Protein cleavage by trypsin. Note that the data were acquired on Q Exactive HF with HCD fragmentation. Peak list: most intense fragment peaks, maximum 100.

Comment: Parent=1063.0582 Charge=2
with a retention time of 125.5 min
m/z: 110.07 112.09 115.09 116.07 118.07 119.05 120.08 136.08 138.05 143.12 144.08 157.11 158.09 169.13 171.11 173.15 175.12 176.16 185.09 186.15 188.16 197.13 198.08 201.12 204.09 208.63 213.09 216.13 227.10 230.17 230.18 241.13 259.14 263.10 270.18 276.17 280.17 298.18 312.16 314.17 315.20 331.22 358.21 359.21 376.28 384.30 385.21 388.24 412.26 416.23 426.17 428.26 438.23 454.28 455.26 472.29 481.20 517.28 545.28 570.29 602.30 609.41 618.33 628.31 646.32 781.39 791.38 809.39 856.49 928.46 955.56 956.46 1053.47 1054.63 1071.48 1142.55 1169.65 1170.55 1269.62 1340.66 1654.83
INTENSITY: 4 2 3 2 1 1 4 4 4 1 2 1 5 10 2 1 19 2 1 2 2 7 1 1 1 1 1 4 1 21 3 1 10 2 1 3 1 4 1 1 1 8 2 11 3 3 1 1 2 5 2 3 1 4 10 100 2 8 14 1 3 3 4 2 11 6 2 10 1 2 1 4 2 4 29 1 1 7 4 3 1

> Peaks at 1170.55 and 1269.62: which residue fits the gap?
gap=99.07; residue=valine (V); residue mass=99.07

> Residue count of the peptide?
The peptide is 17 residues long.

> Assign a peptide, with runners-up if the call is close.
#1 [TMT6plex]-EGETYFDVVAVVDPVTR - 99%

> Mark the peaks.
  112.09 imm. R-NH3
  120.08 imm. F
  136.08 imm. Y
  143.12 internal VA-CO
  157.11 y1-H2O
  158.09 y1-NH3
  169.13 internal PV-CO
  171.11 internal VA
  175.12 y1
  185.09 internal DP-CO
  197.13 internal PV
  201.12 internal VT
  213.09 internal DP
  230.17 whole tag
  259.14 y2-NH3
  263.10 internal FD
  270.18 internal VVA
  276.17 y2
  280.17 internal PVT-H2O
  298.18 internal PVT
  312.16 internal VDP
  314.17 internal DVV
  331.22 a1
  358.21 y3-NH3
  359.21 b1
  385.21 internal DVVA
  388.24 a2
  416.23 b2
  426.17 internal YFD
  454.28 y4-H2O
  455.26 y4-NH3
  472.29 y4
  517.28 a3
  545.28 b3
  570.29 y5-NH3
  618.33 a4
  628.31 b4-H2O
  646.32 b4
  781.39 a5
  791.38 b5-H2O
  809.39 b5
  856.49 y8
  928.46 a6
  955.56 y9
  956.46 b6
  1053.47 b7-H2O
  1054.63 y10
  1071.48 b7
  1142.55 a8
  1169.65 y11
  1170.55 b8
  1269.62 b9
  1340.66 b10

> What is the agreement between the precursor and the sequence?
Theoretical m/z = 1063.0544, thus error = +3.6 ppm.

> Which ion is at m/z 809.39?
Peak m/z 809.39 -> b5: the first 5 residues (EGETY), charge 1+.